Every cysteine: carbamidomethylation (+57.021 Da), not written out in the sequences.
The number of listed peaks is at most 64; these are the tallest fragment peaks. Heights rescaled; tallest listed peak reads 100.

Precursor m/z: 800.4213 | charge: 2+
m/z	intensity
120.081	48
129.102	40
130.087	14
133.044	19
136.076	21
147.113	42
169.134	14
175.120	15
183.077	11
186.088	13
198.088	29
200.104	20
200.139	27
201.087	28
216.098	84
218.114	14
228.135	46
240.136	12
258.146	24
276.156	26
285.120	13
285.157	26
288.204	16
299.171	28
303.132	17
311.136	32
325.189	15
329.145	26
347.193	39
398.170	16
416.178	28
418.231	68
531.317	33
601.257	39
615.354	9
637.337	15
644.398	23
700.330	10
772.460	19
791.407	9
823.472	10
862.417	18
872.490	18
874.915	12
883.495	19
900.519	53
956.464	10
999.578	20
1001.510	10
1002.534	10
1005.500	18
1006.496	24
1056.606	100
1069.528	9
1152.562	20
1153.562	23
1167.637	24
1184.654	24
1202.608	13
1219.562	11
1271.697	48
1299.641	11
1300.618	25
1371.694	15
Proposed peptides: {"(ac)-ASQSQGVQQLLAAEK": "99%"}
Monoisotopic mass: 1598.8264 Da | Precursor mass error: +1.0 ppm | Intensity explained: 69% | Measured neutral mass: 1598.828 Da | Residues the ladder does not order: A1-S2
Ions assigned: y_1-H2O 129.102 | y_1-NH3 130.087 | y_1 147.113 | b_2-H2O 183.077 | int. QG 186.088 | int. SQ-H2O 198.088 | int. VQ-CO 200.139 | b_2 201.087 | int. SQ 216.098 | int. VQ 228.135 | y_2-H2O 258.146 | y_2 276.156 | int. SQS-H2O 285.120 | int. QGV 285.157 | int. SQS 303.132 | b_3-H2O 311.136 | b_3 329.145 | y_3 347.193 | b_4-H2O 398.170 | b_4 416.178 | y_4 418.231 | y_5 531.317 | b_6 601.257 | y_6 644.398 | b_7 700.330 | y_7 772.460 | precursor-H2O^2 791.407 | y_8-NH3 883.495 | y_8 900.519 | y_9 999.578 | y_10 1056.606 | b_10 1069.528 | y_11-NH3 1167.637 | y_11 1184.654 | y_12 1271.697

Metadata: Enzyme used for proteolysis: trypsin. Measurements were performed with Q Exactive HF as the instrument.